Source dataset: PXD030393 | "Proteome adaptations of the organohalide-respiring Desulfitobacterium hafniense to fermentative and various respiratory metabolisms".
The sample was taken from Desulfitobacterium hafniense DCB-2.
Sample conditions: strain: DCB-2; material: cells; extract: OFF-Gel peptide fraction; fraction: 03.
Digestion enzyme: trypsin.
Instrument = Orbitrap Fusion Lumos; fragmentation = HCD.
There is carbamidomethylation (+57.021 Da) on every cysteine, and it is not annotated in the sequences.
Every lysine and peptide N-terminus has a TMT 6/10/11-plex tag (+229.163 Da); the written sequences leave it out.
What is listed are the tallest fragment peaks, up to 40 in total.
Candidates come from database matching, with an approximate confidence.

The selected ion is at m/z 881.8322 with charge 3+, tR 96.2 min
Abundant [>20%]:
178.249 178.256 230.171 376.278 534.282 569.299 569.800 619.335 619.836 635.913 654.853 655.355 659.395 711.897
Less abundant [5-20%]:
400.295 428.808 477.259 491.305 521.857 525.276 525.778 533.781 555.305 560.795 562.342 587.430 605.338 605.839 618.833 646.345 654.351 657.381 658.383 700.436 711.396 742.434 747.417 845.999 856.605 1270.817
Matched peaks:
* 376.278 = y1
* 491.305 = y2
* 562.342 = y3
* 659.395 = y4
* 477.259 = y6(2+)
* 587.430 = b1
* 400.295 = b3(2+)
* 856.605 = b4
* 428.808 = b4(2+)
* 521.857 = b6(2+)
* 1270.817 = b8
* 635.913 = b8(2+)
* 700.436 = b9(2+)
* 845.999 = b11(2+)
* 742.434 = y5-CH4SO
* 230.171 = cleaved tag
Rank 1: KIVGVSLDEYQFM[Oxidation]PADK [confident]
Chemical formula: C112[13C]12H198N23[15N]3O34S | Monoisotopic mass: 2642.4598 Da | Backbone bonds with an ion: 11 of 16 | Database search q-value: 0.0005 | Precursor neutral mass: 2642.475 Da | Peptide ends: one end was not made by the enzyme | Order not shown by the fragments: I2-V3, V5-S6, L7-D8, Y10-Q11, F12-M13